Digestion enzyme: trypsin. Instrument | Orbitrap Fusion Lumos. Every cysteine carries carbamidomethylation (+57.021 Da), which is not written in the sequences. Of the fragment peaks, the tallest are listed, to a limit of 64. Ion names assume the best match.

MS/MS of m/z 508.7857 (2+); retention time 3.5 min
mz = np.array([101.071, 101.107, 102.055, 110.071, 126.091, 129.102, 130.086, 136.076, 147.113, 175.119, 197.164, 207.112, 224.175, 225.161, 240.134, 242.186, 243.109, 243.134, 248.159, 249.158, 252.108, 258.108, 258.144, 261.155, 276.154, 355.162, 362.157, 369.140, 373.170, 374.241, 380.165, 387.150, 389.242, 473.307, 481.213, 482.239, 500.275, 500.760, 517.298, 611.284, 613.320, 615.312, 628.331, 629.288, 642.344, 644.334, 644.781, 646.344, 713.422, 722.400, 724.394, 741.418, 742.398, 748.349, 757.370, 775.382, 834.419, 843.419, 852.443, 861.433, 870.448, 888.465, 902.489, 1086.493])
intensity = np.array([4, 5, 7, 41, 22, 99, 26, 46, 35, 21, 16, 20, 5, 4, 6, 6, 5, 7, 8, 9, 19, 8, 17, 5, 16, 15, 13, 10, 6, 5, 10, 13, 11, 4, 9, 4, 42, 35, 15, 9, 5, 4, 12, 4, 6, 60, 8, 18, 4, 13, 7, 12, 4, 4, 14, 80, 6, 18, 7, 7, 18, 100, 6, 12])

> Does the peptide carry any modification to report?
No.

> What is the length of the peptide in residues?
8 residues.

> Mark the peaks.
101.071: imm. Q
101.107: a1
102.055: imm. E
129.102: y1-H2O
130.086: y1-NH3
147.113: y1
224.175: b2-H2O
225.161: b2-NH3
242.186: b2
243.134: int(LE)
258.108: int(EQ)
258.144: y2-H2O
276.154: y2
369.140: int(EEQ-H2O)
387.150: int(EEQ)
389.242: y3
500.275: b4
517.298: y4
628.331: b5
646.344: y5
713.422: a6
724.394: b6-NH3
741.418: b6
757.370: y6-H2O
775.382: y6
852.443: b7-H2O
870.448: b7
888.465: y7

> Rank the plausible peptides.
KLEEQLEK - high

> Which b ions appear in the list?
b2, b4, b5, b6 and b7.

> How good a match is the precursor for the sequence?
The theoretical m/z is 508.7848, which gives an error of +1.8 ppm.

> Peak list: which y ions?
y1, y2, y3, y4, y5, y6 and y7.

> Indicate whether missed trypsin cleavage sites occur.
Missed sites: 1, after K1.